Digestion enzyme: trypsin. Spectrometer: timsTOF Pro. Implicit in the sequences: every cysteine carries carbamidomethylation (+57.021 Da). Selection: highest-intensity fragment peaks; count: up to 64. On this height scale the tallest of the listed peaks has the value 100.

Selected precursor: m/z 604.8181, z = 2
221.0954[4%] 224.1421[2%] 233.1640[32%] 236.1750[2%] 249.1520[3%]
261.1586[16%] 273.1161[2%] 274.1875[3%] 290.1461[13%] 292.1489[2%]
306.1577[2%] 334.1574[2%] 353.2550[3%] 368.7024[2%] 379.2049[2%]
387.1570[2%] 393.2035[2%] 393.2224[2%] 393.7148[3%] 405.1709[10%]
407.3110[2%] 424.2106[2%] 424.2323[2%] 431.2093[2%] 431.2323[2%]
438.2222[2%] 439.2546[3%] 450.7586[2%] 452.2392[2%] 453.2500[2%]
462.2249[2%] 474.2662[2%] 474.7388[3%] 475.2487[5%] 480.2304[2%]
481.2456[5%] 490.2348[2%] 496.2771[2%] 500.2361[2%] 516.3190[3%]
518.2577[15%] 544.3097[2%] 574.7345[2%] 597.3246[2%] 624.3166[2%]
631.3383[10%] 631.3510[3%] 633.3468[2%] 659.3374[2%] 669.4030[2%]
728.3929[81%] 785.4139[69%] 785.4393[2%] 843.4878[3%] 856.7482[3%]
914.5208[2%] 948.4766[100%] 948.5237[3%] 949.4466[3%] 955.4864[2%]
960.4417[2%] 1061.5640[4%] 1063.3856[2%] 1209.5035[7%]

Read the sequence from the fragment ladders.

Taking the precursor at m/z 604.8181 with its charge of 2+, we get a neutral mass of 1207.622 Da.

y series, reading in from the C-terminus, initial value water plus a proton (19.018):
y2 290.1461: +271.1283 = a gap (could be D + R, in either order)
y3 405.1709: +115.0248 = D
y4 518.2577: +113.0868 = L/I
y5 631.3383: +113.0806 = L/I
y6 728.3929: +97.0546 = P
y7 785.4139: +57.0210 = G
y8 948.4766: +163.0627 = Y
y9 1061.5640: +113.0874 = L/I
Subtract the last y ion from the whole peptide (MH+): 147.06 = F

b fragments, read from the N-terminus, starting with one proton (1.007):
b2 261.1586: +260.1513 = a gap (could be F + L/I, in either order)
b4 481.2456: +220.0870 = a gap (could be G + Y, in either order)

Result: FLYGPLLD[271.1283 Da], incomplete where a mass is shown. L stands for leucine or isoleucine, which have the same mass.

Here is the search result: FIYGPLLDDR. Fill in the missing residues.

- DR: calculated 271.128, observed 271.1283
Calculated mass 1207.624 Da; observed 1207.622 Da.

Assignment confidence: 0.99
What each peak is:
ion	m/z
a2	233.1640
b2	261.1586
y2-NH3	273.1161
y2	290.1461
y3-H2O	387.1570
y7(2+)	393.2035
y3	405.1709
PLLD internal	439.2546
a4	453.2500
y8(2+)	474.7388
b4	481.2456
y4	518.2577
y5	631.3383
y6	728.3929
y7	785.4139
y8	948.4766
y9	1061.5640